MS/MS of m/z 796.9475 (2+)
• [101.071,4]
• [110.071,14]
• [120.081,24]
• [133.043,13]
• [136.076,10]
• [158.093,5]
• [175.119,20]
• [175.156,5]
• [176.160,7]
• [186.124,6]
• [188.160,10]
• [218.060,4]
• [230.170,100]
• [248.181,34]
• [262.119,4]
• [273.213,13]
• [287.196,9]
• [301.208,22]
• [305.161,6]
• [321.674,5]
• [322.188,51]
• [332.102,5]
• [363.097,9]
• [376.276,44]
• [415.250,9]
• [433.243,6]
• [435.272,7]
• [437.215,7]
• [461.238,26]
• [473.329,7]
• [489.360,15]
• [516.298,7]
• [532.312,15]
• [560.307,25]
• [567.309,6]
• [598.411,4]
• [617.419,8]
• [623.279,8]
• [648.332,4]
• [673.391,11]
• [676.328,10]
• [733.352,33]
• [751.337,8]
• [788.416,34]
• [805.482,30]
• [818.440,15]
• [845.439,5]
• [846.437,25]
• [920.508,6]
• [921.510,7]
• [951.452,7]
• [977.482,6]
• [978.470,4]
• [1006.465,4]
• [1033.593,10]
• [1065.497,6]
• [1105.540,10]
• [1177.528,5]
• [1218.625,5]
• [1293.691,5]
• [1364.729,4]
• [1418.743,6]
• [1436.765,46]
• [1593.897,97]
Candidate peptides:
* (+229.16)-AC(+57.02)VIN(+0.98)GMQLK(+229.16) [99%]
Mods: a TMT 6/10/11-plex tag on the N-terminus, carbamidomethylation on C2, deamidation on N5 and a TMT 6/10/11-plex tag on K10
Molecular formula: C63[13C]8H123N15[15N]2O19S2
Monoisotopic mass: 1591.8832 Da
Error: -1.7 ppm
Explained intensity: 40%
Backbone bonds with an ion: 9 of 9
Measured neutral mass: 1591.880 Da
What each peak is:
376.276 → y1
489.360 → y2
617.419 → y3
805.482 → y5
920.508 → y6
1033.593 → y7
301.208 → b1
461.238 → b2
560.307 → b3
673.391 → b4
788.416 → b5
845.439 → b6
273.213 → a1
433.243 → a2
532.312 → a3
101.071 → Q immonium
133.043 → C(cam) immonium
230.170 → tag ion
921.510 → y6 iso1

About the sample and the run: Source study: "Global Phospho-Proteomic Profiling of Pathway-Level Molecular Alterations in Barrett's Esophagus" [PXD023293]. The sample analysed here came from Homo sapiens. Peptides were produced with trypsin as the protease. Spectra from Q Exactive HF-X. The peak lists were processed by MaxQuant, which moves fragments of known charge to their 1+ m/z.